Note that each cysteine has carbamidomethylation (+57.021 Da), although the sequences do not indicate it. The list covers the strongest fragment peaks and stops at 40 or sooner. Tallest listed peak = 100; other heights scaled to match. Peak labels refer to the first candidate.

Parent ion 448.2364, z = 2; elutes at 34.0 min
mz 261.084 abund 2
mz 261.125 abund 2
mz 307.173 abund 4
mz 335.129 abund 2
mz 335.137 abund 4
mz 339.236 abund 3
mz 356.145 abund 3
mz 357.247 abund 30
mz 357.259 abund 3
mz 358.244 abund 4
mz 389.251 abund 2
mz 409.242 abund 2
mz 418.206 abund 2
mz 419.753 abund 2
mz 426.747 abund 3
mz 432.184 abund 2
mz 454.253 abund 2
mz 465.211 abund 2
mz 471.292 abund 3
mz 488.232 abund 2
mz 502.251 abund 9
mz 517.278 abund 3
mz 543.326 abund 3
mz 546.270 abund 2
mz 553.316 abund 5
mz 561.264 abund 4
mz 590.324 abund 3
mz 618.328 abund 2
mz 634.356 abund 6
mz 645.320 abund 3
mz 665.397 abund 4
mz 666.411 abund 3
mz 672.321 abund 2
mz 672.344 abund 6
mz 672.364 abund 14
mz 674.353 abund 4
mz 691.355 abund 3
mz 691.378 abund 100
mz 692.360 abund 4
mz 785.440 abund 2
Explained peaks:
ion	m/z
y_3	357.247
y_4	471.292
y_5	634.356
y_6	691.378
y_6-17	674.353
internal GYN	335.137
internal GYNP	432.184
Sequence: GFGYNPIK
Confidence: very strong
Mods: none; Chemical formula: C43H62N10O11; Precursor error: -1.9 ppm; Intensity explained: 57%; Source protein: Methionine aminopeptidase (NEF87_004454, A0ABY6I018); Protein positions: 184-191; Order taken from the database: G1-F2, P6-K8

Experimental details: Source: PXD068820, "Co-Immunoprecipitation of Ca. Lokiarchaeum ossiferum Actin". Taxon: Candidatus Lokiarchaeum ossiferum. Mild formaldehyde crosslinking, detergent lysis, anti-Lokiactin or IgG magnetic-bead IP; on-bead LysC/trypsin digestion, C18 StageTips; nanoLC (Aurora C18, 60 min gradient) on timsTOF HT in DDA-PASEF mode; FragPipe label-free quantification. Recorded for this sample: material: formaldehyde-crosslinked cell lysate; treatment: anti-Lokiactin antibody pull-down; extract: immunoprecipitation, on-bead digest. The peptides come from proteins digested with trypsin. Instrument for these spectra: timsTOF HT.